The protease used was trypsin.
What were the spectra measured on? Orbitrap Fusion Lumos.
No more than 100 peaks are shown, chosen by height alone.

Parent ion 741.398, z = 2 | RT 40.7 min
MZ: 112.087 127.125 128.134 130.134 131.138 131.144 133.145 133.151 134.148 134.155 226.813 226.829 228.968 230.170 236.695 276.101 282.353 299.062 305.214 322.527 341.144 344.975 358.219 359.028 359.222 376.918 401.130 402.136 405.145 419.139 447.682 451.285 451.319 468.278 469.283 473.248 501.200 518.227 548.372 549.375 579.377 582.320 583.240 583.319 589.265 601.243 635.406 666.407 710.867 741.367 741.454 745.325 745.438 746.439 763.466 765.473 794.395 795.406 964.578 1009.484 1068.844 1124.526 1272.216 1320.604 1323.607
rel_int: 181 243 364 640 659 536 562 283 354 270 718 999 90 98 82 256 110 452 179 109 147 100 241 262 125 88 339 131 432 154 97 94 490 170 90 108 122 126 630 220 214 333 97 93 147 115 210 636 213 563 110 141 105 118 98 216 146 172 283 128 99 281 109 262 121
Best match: M(+15.99)QELAQVSQK(+304.21) - 99%
Calculated monoisotopic mass: 1480.7880 Da
Order taken from the database: M1-Q2
Matched peaks: 127.125 tag reporter | 128.134 tag reporter | 130.134 tag reporter | 131.138 tag reporter | 131.144 tag reporter | 133.145 tag reporter | 133.151 tag reporter | 134.148 tag reporter | 134.155 tag reporter | 276.101 b2 | 305.214 whole tag | 341.144 b3-64 | 405.145 b3 | 451.319 y1 | 501.200 b4-17 | 518.227 b4 | 579.377 y2 | 589.265 b5 | 666.407 y3 | 765.473 y4 | 964.578 y6